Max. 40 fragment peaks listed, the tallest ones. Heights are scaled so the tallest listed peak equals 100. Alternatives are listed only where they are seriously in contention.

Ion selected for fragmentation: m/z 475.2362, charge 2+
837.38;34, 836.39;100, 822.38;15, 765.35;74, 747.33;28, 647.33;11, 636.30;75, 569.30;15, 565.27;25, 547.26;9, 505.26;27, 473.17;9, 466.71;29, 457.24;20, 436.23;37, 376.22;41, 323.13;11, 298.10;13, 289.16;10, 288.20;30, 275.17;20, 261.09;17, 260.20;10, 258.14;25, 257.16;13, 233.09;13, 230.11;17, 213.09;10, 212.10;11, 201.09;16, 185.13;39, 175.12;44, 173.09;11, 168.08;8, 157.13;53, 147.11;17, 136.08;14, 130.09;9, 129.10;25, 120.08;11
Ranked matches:
* IAEMETQK | firm, 99%
Modifications: none
Monoisotopic mass: 948.4586 Da
Share of listed intensity explained: 63%
Bonds covered: 7 of 7
Source protein: Structural maintenance of chromosomes protein 4 (SMC4, Q9NTJ3)
Residues: 334-341
Observed mass: 948.458 Da
Stretches of unproven order: none
Annotation:
837.38;34 (unassigned), 836.39;100 (y7), 822.38;15 (unassigned), 765.35;74 (y6), 747.33;28 (y6-H2O), 647.33;11 (unassigned), 636.30;75 (y5), 569.30;15 (unassigned), 565.27;25 (unassigned), 547.26;9 (unassigned), 505.26;27 (y4), 473.17;9 (unassigned), 466.71;29 (unassigned), 457.24;20 (unassigned), 436.23;37 (unassigned), 376.22;41 (y3), 323.13;11 (unassigned), 298.10;13 (unassigned), 289.16;10 (unassigned), 288.20;30 (unassigned), 275.17;20 (y2), 261.09;17 (EM internal), 260.20;10 (unassigned), 258.14;25 (y2-NH3), 257.16;13 (y2-H2O), 233.09;13 (EM-CO internal), 230.11;17 (TQ internal), 213.09;10 (unassigned), 212.10;11 (TQ-H2O internal), 201.09;16 (AE internal), 185.13;39 (b2), 175.12;44 (unassigned), 173.09;11 (AE-CO internal), 168.08;8 (unassigned), 157.13;53 (a2), 147.11;17 (y1), 136.08;14 (unassigned), 130.09;9 (y1-NH3), 129.10;25 (y1-H2O), 120.08;11 (unassigned)

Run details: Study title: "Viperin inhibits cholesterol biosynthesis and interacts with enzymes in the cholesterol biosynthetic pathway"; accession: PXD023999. Sample source (organism): Homo sapiens. Sample conditions: strain: HEK293T; material: cells; genotype: 3x-FLAG-viperin overexpression; treatment: anti-FLAG pull-down; extract: anti-FLAG immunoprecipitation. Enzyme used for proteolysis: trypsin. The fragmentation method was HCD, and the measurements were made on Orbitrap Fusion.